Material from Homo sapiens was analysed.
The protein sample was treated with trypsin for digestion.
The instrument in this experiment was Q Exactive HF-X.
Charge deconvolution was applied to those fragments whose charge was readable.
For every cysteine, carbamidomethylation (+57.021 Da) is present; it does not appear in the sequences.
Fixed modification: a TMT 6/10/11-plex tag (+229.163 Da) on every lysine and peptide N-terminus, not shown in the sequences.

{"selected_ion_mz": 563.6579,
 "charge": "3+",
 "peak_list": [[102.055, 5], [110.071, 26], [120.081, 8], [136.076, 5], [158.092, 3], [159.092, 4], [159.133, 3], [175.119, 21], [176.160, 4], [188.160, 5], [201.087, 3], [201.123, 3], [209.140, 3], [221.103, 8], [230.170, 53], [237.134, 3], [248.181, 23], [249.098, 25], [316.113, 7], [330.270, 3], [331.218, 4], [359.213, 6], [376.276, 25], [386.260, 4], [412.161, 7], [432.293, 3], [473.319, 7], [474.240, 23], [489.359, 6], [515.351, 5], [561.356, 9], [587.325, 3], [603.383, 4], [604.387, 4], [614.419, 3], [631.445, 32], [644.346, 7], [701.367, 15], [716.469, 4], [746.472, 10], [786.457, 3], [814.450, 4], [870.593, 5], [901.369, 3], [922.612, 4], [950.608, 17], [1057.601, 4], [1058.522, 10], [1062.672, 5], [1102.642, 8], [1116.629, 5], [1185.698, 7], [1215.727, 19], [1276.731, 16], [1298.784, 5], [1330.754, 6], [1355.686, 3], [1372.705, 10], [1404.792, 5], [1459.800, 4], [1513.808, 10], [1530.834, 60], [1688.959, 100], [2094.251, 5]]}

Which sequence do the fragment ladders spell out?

The uncharged mass of the precursor at m/z 563.6579 (3+) is 1687.952 Da.

From a start of water plus a proton (19.018), the y ions read from the C-terminal end:
y1 175.119: +156.101 = R
y3 631.445: +456.326 = a mass that would fit K(+229.16) + V
y4 746.472: +115.027 = D
y 1102.642: +356.170 = a gap (residues unknown)
y 1215.727: +113.085 = L/I
y 1330.754: +115.027 = D
From: last y ion; to: whole peptide (MH+); difference: 358.21 = E with the terminal +229.16

b ions: N-terminus first, starting mass one proton (1.007):
b1 359.213: +358.206 = E with the terminal +229.16
b2 474.240: +115.027 = D
b3 587.325: +113.085 = L/I
b4 644.346: +57.021 = G
b5 701.367: +57.021 = G
b6 814.450: +113.083 = L/I
b8 1058.522: +244.072 = a mass that would fit D + E, or M(+15.99) + P
From the last b ion to the whole peptide (MH+ - H2O): 612.43 = a gap (residues unknown)

Given the precursor mass, the b ion at 814.450 and the y ion at 746.472 break bonds that are 129.04 apart: E

From these steps alone: EDLGGLED[456.326 Da]R. L = Leu or Ile.

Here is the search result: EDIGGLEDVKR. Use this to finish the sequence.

456.326: VK[+229.1629], 456.326 by calculation
The whole peptide comes to 1687.951 Da, against 1687.952 measured.

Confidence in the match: very high
Assignments: 1688.959 (prec), 230.170 (whole tag), 631.445 (y3), 474.240 (b2), 175.119 (y1), 1215.727 (y9), 701.367 (b5), 1058.522 (b8), 746.472 (y4), 1102.642 (y8), 644.346 (b4), 1330.754 (y10), 359.213 (b1), 102.055 (immonium E), 515.351 (y2-17), 331.218 (a1), 814.450 (b6), 587.325 (b3), 786.457 (a6), 158.092 (y1-17), 614.419 (y3-17)